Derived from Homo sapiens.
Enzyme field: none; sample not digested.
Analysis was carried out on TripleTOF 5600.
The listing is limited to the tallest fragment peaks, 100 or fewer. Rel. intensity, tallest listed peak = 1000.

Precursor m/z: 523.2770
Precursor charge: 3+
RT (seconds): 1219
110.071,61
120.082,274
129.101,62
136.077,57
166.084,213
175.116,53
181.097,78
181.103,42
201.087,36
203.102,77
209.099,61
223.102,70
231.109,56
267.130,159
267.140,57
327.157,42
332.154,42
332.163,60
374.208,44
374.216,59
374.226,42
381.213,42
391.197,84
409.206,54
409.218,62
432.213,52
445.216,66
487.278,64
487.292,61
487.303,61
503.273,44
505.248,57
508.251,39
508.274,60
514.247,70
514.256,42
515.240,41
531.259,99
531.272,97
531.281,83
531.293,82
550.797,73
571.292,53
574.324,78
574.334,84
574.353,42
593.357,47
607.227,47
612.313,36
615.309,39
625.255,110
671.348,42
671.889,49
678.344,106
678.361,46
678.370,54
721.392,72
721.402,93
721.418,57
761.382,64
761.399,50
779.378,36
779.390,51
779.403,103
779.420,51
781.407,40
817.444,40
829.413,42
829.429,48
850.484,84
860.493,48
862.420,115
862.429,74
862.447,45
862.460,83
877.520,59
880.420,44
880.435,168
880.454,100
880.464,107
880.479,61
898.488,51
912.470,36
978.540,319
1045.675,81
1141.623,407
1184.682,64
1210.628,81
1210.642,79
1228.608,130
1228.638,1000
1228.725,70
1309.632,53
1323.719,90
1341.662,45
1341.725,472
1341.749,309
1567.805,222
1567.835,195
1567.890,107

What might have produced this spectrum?
EPLSYTRFSLARQ [very high]

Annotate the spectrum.
imm(F) = 120.082, imm(Y) = 136.077, b2-H2O = 209.099, y3 = 374.216, b4-H2O = 409.206, y4 = 487.303, internal SYTR = 508.251, y9²⁺ = 571.292, y5 = 574.334, y11²⁺ = 671.348, y6 = 721.402, b7-H2O = 829.413, y7-NH3 = 860.493, y7 = 877.520, y8 = 978.540, y9 = 1141.623, y10-H2O = 1210.628, y10 = 1228.638, y11-H2O = 1323.719, y11 = 1341.725, prec = 1567.835

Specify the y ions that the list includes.
y3, y4, y5, y6, y7, y8, y9, y10 and y11.

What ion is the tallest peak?
Peak m/z 1228.638 -> y10: the last 10 residues (SYTRFSLARQ), charge 1+.

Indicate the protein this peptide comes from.
Transferrin receptor protein 1 (TFRC, P02786), residues 16 to 28.